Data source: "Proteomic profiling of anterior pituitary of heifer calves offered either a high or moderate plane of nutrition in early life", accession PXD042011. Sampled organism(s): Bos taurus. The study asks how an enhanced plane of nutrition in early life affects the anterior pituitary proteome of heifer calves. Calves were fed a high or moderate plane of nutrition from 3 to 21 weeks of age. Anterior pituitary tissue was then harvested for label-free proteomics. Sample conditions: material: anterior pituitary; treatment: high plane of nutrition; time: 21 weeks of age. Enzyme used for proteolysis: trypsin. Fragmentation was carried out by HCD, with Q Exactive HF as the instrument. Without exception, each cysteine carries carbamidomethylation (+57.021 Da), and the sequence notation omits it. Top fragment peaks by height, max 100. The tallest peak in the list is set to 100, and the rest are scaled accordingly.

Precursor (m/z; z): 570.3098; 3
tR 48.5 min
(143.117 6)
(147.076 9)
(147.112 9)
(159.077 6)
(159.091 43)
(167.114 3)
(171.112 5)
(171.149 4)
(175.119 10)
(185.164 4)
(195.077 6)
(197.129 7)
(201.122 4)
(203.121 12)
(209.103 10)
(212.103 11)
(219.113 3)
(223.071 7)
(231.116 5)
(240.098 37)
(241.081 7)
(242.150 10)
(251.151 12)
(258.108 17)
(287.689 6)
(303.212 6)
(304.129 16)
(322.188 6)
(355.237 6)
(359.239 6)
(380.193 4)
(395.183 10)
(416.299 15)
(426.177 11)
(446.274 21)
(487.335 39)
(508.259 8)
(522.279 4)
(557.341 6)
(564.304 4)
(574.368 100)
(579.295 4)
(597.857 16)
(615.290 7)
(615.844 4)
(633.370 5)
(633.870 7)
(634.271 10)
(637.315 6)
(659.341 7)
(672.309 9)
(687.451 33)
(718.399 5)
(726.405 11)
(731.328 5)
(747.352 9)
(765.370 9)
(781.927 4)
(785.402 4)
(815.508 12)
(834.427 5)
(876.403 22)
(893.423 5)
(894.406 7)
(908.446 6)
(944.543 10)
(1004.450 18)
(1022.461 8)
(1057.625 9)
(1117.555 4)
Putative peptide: EQWAHLEQLSAIRK (prob. 0.99)
Modifications: none
Monoisotopic mass: 1707.9057 Da
Bonds covered: 12 of 13
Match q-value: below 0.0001
Organism: Bos taurus
Neutral mass: 1707.908 Da
Order not shown by the fragments: E1-Q2
Labelled peaks: 147.112 = y1, 303.212 = y2, 416.299 = y3, 487.335 = y4, 574.368 = y5, 287.689 = y5 2+, 687.451 = y6, 815.508 = y7, 944.543 = y8, 1057.625 = y9, 597.857 = y10 2+, 633.370 = y11 2+, 726.405 = y12 2+, 258.108 = b2, 765.370 = b6, 894.406 = b7, 1022.461 = b8, 557.341 = y5-NH3, 781.927 = y13-NH3 2+, 240.098 = b2-H2O, 241.081 = b2-NH3, 426.177 = b3-H2O, 634.271 = b5-H2O, 747.352 = b6-H2O, 876.403 = b7-H2O, 1004.450 = b8-H2O, 1117.555 = b9-H2O, 564.304 = p-H2O 3+, 159.077 = internal SA, 201.122 = internal LS, 209.103 = internal AH, 242.150 = internal QL, 251.151 = internal HL, 322.188 = internal AHL, 380.193 = internal HLE, 395.183 = internal WAH, 159.091 = immonium W, 633.870 = y11 2+ 13C